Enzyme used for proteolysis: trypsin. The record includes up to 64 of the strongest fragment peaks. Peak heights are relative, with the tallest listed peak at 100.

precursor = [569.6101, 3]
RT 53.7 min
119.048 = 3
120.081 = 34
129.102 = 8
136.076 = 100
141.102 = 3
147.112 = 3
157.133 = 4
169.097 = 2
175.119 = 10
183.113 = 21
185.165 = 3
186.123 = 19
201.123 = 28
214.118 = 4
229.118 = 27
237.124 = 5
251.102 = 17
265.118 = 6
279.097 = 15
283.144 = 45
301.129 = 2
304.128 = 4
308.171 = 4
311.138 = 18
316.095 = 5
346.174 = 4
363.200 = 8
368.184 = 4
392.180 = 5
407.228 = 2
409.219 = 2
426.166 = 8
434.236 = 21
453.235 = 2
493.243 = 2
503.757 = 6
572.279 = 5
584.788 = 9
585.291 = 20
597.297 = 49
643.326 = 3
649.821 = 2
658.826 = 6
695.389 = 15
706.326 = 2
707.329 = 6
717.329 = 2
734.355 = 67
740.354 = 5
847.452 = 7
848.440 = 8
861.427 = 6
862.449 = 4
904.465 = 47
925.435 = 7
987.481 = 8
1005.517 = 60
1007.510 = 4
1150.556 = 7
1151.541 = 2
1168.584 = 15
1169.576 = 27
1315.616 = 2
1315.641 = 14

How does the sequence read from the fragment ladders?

Neutral precursor mass: 1705.808 Da, from m/z 569.6101 at charge 3+.

y series (read from the C-terminus; start 19.018, water plus a proton):
y1 175.119: +156.101 = R
y3 363.200: +188.081 = a gap consistent with G + M, or S + T
y4 434.236: +71.036 = A
y5 597.297: +163.061 = Y
y6 734.355: +137.058 = H
y7 847.452: +113.097 = L/I
y8 904.465: +57.013 = G
y9 1005.517: +101.052 = T
y10 1168.584: +163.067 = Y
y11 1315.641: +147.057 = F
What is left from the last y ion to MH+: 391.17 = unidentified residues

b ladder, read from the N-terminal end, beginning with a proton (1.007):
b2 229.118: +228.111 = a gap consistent with D + L/I, or E + V, or M + P
b3 392.180: +163.062 = Y

Putting the steps together: [228.111]YFYTGLHYA[188.081]R. This is not a full sequence. L is written for L/I.

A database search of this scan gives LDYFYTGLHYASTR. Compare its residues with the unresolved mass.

228.111 = LD (calculated 228.111)
188.081 = ST (calculated 188.080)
The peptide's calculated mass is 1705.810 Da.

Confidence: very strong
Assignments: 120.081 is immonium F; 136.076 is immonium Y; 175.119 is y1; 201.123 is a2; 229.118 is b2; 237.124 is YT-CO internal; 251.102 is DY-CO internal; 265.118 is YT internal; 279.097 is DY internal; 283.144 is YF-CO internal; 301.129 is HY internal; 308.171 is GLH internal; 311.138 is YF internal; 346.174 is y3-NH3; 363.200 is y3; 392.180 is b3; 409.219 is TGLH internal; 426.166 is DYF internal; 434.236 is y4; 584.788 is y10(2+); 597.297 is y5; 649.821 is y11-NH3(2+); 707.329 is b12-H2O(2+); 717.329 is y6-NH3; 734.355 is y6; 847.452 is y7; 904.465 is y8; 1005.517 is y9; 1150.556 is y10-H2O; 1151.541 is y10-NH3; 1168.584 is y10; 1315.641 is y11